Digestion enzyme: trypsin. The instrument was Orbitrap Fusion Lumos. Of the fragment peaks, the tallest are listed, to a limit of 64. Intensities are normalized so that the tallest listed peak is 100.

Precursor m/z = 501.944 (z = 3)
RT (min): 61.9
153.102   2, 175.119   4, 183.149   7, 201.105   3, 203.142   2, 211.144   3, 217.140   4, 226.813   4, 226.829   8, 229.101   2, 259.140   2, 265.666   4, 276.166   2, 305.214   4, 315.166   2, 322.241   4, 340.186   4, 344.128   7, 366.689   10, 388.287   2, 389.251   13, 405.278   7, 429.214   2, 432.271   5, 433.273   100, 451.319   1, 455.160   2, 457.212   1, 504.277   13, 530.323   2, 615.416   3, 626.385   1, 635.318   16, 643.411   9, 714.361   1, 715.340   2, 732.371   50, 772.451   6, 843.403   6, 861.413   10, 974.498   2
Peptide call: (+304.21)-QPLEPMDITR
Match probability: 99%
Modified residues: a TMTpro tag on the N-terminus
Chemical formula: C59[13C]7H111N15[15N]2O20S
Share of listed intensity explained: 87%
Bond coverage: 9 of 9
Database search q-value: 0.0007
Order taken from the database: none
Peaks accounted for: y1 at 175.119, int. PL-CO at 183.149, int. PM-CO at 201.105, int. PL at 211.144, int. PM at 229.101, y2-NH3 at 259.140, y2 at 276.166, cleaved tag at 305.214, int. PLE at 340.186, int. PMD at 344.128, y6++ at 366.689, y3 at 389.251, a1 at 405.278, b1 at 433.273, int. PMDI at 457.212, y4 at 504.277, b2 at 530.323, a3 at 615.416, b3-NH3 at 626.385, y5 at 635.318, b3 at 643.411, y6-H2O at 714.361, y6-NH3 at 715.340, y6 at 732.371, b4 at 772.451, y7-H2O at 843.403, y7 at 861.413, y8 at 974.498